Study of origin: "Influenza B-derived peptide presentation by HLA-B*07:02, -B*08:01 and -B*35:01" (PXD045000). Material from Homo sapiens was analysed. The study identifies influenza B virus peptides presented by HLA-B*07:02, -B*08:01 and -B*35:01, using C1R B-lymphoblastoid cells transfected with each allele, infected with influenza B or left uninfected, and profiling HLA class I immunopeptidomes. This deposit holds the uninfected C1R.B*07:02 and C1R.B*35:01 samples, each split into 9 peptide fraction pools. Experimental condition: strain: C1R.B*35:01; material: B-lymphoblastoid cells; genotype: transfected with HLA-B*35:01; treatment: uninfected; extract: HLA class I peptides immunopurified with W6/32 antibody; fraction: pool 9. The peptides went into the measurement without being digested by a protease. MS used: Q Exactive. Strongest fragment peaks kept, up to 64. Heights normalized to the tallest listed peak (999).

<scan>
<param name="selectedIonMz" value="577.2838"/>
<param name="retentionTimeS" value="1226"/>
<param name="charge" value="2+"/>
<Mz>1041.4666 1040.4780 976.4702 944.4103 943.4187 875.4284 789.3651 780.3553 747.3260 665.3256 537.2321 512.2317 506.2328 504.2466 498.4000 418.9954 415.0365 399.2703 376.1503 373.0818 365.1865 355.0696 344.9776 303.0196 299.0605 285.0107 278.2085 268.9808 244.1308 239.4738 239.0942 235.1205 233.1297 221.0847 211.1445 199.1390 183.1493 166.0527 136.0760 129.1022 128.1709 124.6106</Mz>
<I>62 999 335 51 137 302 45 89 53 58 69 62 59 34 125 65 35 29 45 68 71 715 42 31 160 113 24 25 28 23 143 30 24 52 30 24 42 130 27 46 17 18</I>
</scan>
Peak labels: y1 +M[Oxidation] = 166.0527, y3 +AK = 365.1865, y5 +GD = 537.2321, y6 +K = 665.3256, y7 +D = 780.3553, y8 +Y = 943.4187, y9 +P = 1040.4780, b2 +IP = 211.1445, b7 = 789.3651, y9-CH4SO = 976.4702, y9-NH3++ = 512.2317, a2 = 183.1493, internal PYD = 376.1503, internal PYDK = 504.2466, Y immonium = 136.0760
Top hit: IPYDKGDAKM[Oxidation] [near certain]
Modifications: oxidation on M10
Elemental formula: C50H80N12O17S
Calculated monoisotopic mass: 1152.5485 Da
Share of listed intensity explained: 48%
Cleavages seen: 7 of 9
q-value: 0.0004
Neutral mass: 1152.553 Da
Order not fixed by the main ion series: G6-D7, A8-K9